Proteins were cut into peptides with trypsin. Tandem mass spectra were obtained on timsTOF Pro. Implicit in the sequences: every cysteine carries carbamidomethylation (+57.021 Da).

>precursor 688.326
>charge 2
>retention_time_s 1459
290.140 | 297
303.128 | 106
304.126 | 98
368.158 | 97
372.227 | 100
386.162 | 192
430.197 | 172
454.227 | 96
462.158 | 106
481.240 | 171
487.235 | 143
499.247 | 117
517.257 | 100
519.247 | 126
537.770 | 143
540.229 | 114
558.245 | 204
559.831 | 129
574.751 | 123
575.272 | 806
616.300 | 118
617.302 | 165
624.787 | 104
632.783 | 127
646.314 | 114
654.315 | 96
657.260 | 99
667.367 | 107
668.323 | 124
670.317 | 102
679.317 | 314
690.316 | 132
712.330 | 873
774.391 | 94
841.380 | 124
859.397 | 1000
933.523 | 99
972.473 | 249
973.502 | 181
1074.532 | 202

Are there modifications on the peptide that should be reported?
No.

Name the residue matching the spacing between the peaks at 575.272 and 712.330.
The spacing of 137.058 matches histidine (H), whose residue mass is 137.059.

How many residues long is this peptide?
Peptide length = 13 residues.

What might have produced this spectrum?
SGGTTLFHGLDDR (confidence 0.99)

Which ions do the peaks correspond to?
290.140 y(2), 303.128 b(4), 386.162 b(5)-H2O, 430.197 y(7)^2, 499.247 b(6)-H2O, 517.257 b(6), 558.245 y(5)-NH3, 575.272 y(5), 616.300 y(11)^2, 646.314 b(7)-H2O, 679.317 p-H2O^2, 712.330 y(6), 841.380 y(7)-H2O, 859.397 y(7), 972.473 y(8)

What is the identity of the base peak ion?
For m/z 859.397, the assignment is y(7): the last 7 residues (FHGLDDR), charge 1+.

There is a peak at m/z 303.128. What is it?
Identity of m/z 303.128: b(4) - the first 4 residues (SGGT), charge 1+.